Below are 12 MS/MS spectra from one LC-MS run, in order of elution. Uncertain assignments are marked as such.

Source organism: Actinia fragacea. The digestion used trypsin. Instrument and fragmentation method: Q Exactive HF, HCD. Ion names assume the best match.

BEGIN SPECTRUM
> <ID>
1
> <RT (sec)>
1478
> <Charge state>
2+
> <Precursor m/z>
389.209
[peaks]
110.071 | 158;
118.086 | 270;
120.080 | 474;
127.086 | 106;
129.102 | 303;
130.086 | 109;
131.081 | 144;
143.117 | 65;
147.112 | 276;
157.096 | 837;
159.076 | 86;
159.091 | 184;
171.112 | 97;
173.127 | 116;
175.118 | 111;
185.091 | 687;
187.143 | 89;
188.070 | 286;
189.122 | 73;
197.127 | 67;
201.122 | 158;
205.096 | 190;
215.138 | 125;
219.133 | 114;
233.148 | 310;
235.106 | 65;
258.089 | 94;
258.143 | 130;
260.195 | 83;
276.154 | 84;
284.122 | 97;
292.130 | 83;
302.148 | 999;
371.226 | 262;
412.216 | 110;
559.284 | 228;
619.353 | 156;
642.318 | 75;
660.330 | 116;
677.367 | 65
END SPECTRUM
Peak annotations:
m/z 120.080: immonium F
m/z 118.086: y1
m/z 559.284: b5
m/z 201.122: y2-H2O
m/z 660.330: b6
m/z 219.133: y2
m/z 412.216: b4
m/z 642.318: b6-H2O
Sequence: KPADFTV, 85%
Intensity explained: 19%

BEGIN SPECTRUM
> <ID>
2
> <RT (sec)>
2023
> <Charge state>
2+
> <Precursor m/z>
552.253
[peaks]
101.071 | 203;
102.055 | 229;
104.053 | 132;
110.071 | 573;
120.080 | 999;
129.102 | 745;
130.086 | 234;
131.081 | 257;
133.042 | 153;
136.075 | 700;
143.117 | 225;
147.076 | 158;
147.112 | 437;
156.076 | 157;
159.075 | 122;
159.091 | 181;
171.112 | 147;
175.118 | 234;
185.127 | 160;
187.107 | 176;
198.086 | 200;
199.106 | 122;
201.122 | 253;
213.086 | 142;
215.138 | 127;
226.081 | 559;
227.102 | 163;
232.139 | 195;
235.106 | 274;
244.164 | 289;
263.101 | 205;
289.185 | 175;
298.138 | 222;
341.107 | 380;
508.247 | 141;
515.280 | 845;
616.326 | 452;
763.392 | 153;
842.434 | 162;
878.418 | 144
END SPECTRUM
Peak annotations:
m/z 120.080: immonium F
m/z 515.280: y5
m/z 129.102: y1-H2O
m/z 226.081: b3
m/z 616.326: y6
m/z 147.112: y1
m/z 341.107: b4
m/z 235.106: int DF-CO
m/z 201.122: y2-NH3
m/z 130.086: y1-NH3
m/z 102.055: immonium E
m/z 298.138: int PEA
m/z 263.101: int DF
m/z 198.086: a3
m/z 289.185: y3
m/z 227.102: int PE
m/z 763.392: y7
m/z 171.112: int TP-CO
m/z 878.418: y8
m/z 199.106: int TP
Sequence: GN[Ammonia-loss]ADFTPEAAK, 70%

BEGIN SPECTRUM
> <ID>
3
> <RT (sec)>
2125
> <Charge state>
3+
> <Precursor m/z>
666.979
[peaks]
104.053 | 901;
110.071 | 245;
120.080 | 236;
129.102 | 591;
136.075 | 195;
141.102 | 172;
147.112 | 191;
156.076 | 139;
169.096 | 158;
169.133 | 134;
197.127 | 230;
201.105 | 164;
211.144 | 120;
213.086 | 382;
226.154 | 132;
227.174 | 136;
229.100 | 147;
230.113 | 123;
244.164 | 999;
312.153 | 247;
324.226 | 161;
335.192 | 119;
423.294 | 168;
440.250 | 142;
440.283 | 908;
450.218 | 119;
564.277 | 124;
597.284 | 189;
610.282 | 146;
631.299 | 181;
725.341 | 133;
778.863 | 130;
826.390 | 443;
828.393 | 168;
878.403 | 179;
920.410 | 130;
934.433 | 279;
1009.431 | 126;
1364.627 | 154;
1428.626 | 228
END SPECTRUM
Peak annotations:
m/z 104.053: immonium M
m/z 129.102: y1-H2O
m/z 826.390: y7
m/z 934.433: y17++
m/z 312.153: int PDV
m/z 120.080: immonium F
m/z 1428.626: y13
m/z 147.112: y1
m/z 597.284: y5
m/z 828.393: y15++
m/z 201.105: a2
m/z 1364.627: y13-CH4SO
m/z 229.100: b2
m/z 440.250: int PDVK
m/z 725.341: y6
m/z 778.863: y14++
m/z 450.218: y4
m/z 335.192: y3
Sequence: MPDVKPDM[Oxidation]SGVTQFDSTK, 80%; alternatively MPDVKP[Oxidation]DMSGVTQFDSTK, 10%
The peaks do not settle the modification site.

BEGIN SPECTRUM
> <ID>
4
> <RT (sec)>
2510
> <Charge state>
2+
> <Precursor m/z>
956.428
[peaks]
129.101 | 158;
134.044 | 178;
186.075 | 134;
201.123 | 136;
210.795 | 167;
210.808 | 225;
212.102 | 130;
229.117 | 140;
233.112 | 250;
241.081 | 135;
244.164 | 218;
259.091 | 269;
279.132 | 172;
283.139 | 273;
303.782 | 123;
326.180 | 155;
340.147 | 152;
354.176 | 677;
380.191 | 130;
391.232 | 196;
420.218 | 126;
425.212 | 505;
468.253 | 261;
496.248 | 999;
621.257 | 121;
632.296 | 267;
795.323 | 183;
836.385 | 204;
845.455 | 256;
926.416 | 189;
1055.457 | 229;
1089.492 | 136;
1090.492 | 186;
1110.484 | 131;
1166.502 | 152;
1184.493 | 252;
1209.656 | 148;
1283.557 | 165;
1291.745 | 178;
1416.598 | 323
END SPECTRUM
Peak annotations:
m/z 496.248: b7
m/z 354.176: b5
m/z 425.212: b6
m/z 1416.598: y15
m/z 283.139: int APGG
m/z 468.253: a7
m/z 233.112: y2
m/z 1090.492: y11
m/z 134.044: y1
m/z 326.180: a5
m/z 1110.484: b15
m/z 212.102: int PGG
Sequence: AAPGGAAPGDGGSSGPTIEEVD, 90%
Intensity explained: 45%

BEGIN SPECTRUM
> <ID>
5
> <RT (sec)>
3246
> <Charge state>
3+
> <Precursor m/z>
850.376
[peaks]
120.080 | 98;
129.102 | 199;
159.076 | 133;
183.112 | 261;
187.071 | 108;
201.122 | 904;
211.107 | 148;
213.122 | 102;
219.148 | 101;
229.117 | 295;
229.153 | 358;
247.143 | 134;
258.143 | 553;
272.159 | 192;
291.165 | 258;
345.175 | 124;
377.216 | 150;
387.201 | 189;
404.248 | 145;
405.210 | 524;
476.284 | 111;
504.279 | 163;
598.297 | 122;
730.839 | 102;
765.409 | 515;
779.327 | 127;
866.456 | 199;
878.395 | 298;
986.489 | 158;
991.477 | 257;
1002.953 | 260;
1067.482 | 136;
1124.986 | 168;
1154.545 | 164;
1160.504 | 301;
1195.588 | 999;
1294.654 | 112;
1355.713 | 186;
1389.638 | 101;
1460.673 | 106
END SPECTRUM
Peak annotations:
m/z 878.395: b8
m/z 991.477: b9
m/z 129.102: y1-H2O
m/z 120.080: immonium F
Sequence: AAEELSNYLSEPSN[Deamidated]DIEFGGYDK, 30%; alternatively DALGLNAEAFTMTDFHMNSSYGR selected as M+1, 5%

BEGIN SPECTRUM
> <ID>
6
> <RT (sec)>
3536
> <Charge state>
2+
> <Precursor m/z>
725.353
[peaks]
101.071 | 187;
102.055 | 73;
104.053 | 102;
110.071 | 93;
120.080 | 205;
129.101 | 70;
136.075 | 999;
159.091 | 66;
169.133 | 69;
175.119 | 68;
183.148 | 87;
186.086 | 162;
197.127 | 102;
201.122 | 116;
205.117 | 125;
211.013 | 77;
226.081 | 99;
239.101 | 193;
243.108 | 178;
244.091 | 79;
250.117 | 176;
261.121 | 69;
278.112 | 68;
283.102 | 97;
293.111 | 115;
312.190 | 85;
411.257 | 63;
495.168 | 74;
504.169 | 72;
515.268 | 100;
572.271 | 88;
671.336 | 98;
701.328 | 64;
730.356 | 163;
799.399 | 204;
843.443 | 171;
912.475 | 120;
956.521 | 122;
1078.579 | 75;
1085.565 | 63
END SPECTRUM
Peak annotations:
m/z 136.075: immonium Y
m/z 799.399: b7
m/z 239.101: y2
m/z 101.071: immonium Q
m/z 912.475: b8
m/z 104.053: immonium M
m/z 197.127: b2
m/z 671.336: b6
m/z 572.271: int PLTME
m/z 312.190: int PLT
m/z 102.055: immonium E
m/z 169.133: a2
m/z 411.257: b4
Sequence: VPLTMEQIGQNYG, 99%
Intensity explained: 46%

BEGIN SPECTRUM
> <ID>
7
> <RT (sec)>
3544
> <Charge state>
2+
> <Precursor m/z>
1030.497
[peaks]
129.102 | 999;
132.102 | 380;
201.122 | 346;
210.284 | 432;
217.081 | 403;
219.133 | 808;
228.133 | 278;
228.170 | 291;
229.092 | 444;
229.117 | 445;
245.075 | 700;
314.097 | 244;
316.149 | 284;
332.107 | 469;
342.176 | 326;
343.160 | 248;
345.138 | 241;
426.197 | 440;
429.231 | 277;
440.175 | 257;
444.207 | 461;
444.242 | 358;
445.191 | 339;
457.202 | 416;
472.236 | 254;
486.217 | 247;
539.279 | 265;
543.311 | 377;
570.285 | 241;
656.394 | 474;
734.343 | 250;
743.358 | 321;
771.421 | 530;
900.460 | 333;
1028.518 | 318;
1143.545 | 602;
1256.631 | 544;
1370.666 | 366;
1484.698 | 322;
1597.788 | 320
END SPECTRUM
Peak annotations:
m/z 219.133: y2
m/z 245.075: int DE
m/z 1143.545: b10
m/z 1256.631: b11
m/z 771.421: b7
m/z 656.394: b6
m/z 332.107: int DES
m/z 229.117: int EV
m/z 229.092: int NN
m/z 457.202: int DINN
m/z 217.081: int SE
m/z 132.102: y1
m/z 543.311: b5
m/z 1370.666: b12
m/z 444.242: b4
m/z 201.122: y2-H2O
m/z 445.191: y4-H2O
m/z 900.460: b8
m/z 342.176: int INN
m/z 1597.788: b14
m/z 1028.518: b9
m/z 228.170: b2
m/z 316.149: int SEV
m/z 228.133: int IN
m/z 429.231: int SEVL
m/z 734.343: b13-NH3++
m/z 343.160: int DIN
m/z 486.217: int LDEQ
m/z 314.097: int DES-H2O
Sequence: VKSEVLDEQDINNLDESL, 98%
Intensity explained: 73%

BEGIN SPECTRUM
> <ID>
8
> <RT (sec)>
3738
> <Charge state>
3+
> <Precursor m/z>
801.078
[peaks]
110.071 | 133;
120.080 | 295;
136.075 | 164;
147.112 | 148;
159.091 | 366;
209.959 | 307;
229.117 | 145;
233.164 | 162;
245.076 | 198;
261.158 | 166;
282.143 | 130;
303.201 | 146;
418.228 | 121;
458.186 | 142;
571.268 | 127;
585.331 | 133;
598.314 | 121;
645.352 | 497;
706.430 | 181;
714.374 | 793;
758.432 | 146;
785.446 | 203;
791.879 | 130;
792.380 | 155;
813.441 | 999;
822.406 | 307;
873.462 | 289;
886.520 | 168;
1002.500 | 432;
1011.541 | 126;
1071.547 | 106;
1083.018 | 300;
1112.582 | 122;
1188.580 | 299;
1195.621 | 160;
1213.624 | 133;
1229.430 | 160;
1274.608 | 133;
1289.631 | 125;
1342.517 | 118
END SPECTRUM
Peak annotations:
m/z 813.441: b7
m/z 714.374: b6
m/z 645.352: y7
m/z 1002.500: y10
m/z 159.091: immonium W
m/z 1188.580: y11
m/z 873.462: y9
m/z 785.446: a7
m/z 245.076: int ED
m/z 1195.621: b11-H2O
m/z 147.112: y1
m/z 303.201: y3
m/z 758.432: y8
m/z 229.117: int VE
m/z 585.331: b5
m/z 1213.624: b11
m/z 1011.541: b9
m/z 1289.631: y12
m/z 1112.582: b10
m/z 418.228: y4
m/z 598.314: b11-H2O++
Sequence: RETVVEVPTTTWEDIGGLDGVK, 99%
Intensity explained: 63%

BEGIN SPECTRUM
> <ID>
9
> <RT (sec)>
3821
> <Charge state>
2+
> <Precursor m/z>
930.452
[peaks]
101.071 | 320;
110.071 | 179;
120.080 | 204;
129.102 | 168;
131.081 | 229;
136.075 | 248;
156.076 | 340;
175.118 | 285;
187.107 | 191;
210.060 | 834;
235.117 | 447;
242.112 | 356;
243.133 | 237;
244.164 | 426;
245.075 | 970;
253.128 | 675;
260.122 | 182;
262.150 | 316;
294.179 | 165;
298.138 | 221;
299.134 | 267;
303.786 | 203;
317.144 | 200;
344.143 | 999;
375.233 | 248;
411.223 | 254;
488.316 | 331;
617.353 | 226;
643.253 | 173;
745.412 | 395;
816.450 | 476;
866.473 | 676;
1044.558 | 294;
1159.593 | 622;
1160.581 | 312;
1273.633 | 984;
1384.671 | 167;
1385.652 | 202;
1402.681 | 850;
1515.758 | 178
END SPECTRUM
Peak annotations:
m/z 344.143: b3
m/z 1273.633: y11
m/z 245.075: b2
m/z 1402.681: y12
m/z 1159.593: y10
m/z 816.450: y7
m/z 745.412: y6
m/z 488.316: y4
m/z 101.071: immonium Q
m/z 262.150: y2
m/z 1044.558: y9
m/z 175.118: y1
m/z 375.233: y3
m/z 243.133: int IE
m/z 617.353: y5
m/z 1385.652: y12-NH3
m/z 1515.758: y13
m/z 1384.671: y12-H2O
Sequence: EDVIENDDLAQELISR selected as M+1, 99%
Intensity explained: 54%

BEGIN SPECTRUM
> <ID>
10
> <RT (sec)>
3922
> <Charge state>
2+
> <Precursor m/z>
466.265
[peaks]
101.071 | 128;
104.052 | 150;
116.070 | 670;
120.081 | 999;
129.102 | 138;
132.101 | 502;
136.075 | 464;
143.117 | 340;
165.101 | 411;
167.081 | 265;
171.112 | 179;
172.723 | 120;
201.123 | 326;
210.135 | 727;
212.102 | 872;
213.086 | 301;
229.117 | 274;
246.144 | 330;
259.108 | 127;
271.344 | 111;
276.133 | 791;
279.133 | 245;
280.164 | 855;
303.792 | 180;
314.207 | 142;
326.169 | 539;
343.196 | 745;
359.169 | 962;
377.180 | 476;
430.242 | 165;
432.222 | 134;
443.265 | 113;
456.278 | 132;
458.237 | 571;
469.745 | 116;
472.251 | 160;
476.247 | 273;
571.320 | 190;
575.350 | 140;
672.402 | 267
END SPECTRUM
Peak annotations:
m/z 120.081: immonium F
m/z 359.169: b3-H2O
m/z 212.102: int PN
m/z 276.133: b2
m/z 343.196: y3
m/z 458.237: b4-H2O
m/z 326.169: y3-NH3
m/z 132.101: y1
m/z 377.180: b3
m/z 246.144: y2
m/z 201.123: int TV
m/z 229.117: y2-NH3
m/z 476.247: b4
m/z 571.320: b5-H2O
m/z 314.207: int TVI
m/z 456.278: y4
m/z 101.071: immonium Q
m/z 259.108: b2-NH3
Sequence: FQTVIPNI, 99%
Intensity explained: 57%

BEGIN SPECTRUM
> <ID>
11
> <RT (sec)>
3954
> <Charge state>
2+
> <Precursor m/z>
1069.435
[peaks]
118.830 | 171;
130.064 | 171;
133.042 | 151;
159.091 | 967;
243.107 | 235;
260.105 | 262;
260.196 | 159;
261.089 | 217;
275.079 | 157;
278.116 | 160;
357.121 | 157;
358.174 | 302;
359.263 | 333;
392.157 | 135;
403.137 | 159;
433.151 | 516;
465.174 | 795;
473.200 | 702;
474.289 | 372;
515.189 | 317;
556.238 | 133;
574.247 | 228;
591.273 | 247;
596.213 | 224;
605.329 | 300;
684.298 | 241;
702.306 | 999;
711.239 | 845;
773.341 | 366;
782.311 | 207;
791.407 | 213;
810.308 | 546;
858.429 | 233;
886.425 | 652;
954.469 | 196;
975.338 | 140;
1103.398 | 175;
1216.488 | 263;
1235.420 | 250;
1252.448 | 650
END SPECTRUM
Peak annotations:
m/z 702.306: int PPYDTQ
m/z 159.091: immonium W
m/z 473.200: int PPYD
m/z 886.425: b8
m/z 1252.448: y10
m/z 515.189: int PGMND
m/z 358.174: int PPY
m/z 260.105: y2-H2O
m/z 1235.420: y10-NH3
m/z 574.247: int PPYDT
m/z 261.089: y2-NH3
m/z 278.116: y2
m/z 403.137: int C[Carbamidomethyl]NQ
m/z 133.042: immonium C(cam)
m/z 392.157: y3
Sequence: AIPPYDTQPGMNDWC[Carbamidomethyl]NQM, 60%

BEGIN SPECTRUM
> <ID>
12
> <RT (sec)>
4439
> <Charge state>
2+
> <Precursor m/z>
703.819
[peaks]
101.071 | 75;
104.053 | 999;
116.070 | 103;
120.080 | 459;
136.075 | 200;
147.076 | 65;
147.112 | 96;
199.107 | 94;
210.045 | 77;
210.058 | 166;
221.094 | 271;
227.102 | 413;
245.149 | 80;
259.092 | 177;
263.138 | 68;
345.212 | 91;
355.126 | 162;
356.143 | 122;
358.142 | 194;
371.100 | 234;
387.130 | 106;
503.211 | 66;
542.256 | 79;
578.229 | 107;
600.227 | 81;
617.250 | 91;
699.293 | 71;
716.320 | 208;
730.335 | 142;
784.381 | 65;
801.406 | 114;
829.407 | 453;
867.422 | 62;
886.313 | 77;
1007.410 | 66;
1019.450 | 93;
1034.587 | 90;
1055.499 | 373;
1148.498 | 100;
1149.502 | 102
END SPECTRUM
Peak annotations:
m/z 104.053: immonium M
m/z 120.080: immonium F
m/z 829.407: b7
m/z 227.102: int PE
m/z 1055.499: b9
m/z 221.094: y2
m/z 716.320: int PEEFNV
m/z 358.142: int PEM
m/z 259.092: int EE
m/z 730.335: b6
m/z 356.143: int PEE
m/z 801.406: a7
m/z 578.229: y5
m/z 199.107: int PE-CO
m/z 617.250: int PEEFN
m/z 503.211: int PEEF
Sequence: LPEEFNVPEMMA, 65%